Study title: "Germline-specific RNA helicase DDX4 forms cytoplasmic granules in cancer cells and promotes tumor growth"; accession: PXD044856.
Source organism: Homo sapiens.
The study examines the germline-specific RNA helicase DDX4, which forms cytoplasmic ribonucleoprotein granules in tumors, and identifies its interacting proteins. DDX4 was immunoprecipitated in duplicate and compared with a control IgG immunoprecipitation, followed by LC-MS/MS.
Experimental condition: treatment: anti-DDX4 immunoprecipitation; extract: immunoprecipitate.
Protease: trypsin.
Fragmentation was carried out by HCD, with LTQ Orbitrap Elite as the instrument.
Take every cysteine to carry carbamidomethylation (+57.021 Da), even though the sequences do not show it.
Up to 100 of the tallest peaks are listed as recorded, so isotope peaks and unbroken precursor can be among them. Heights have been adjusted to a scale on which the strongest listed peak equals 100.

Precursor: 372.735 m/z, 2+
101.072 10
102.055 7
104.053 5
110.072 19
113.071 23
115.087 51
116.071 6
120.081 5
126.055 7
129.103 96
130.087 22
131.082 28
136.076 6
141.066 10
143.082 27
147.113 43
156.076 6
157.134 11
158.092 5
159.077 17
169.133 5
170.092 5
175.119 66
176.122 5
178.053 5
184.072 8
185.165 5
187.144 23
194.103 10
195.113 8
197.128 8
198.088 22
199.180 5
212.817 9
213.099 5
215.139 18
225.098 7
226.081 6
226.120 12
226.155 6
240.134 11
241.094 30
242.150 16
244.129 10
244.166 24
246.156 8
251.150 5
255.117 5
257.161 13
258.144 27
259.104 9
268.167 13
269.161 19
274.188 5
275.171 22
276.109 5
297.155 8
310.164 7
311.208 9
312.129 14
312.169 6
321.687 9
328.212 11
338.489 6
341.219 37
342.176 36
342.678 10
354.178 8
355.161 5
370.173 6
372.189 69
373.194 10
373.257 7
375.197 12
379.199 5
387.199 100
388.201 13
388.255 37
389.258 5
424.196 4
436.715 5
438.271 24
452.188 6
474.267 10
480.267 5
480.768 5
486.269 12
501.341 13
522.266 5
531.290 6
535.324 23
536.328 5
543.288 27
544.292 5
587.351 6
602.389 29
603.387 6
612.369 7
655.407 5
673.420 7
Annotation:
mz,ion
147.113,y1
275.171,y2
388.255,y3
501.341,y4
602.389,y5
673.420,y6
143.082,b2
244.129,b3
129.103,y1-18
130.087,y1-17
257.161,y2-18
258.144,y2-17
655.407,y6-18
328.212,y6-18^2
226.120,b3-18
115.087,a2
101.072,imm(Q)
389.258,y3 M+1
603.387,y5 M+1
Suggested sequence: AATIIQK
Assignment confidence: very high
Lower-ranked matches: none
Bond coverage: 6 of 6
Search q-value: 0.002
Measured neutral mass: 743.455 Da
Residues whose order the peaks leave open: none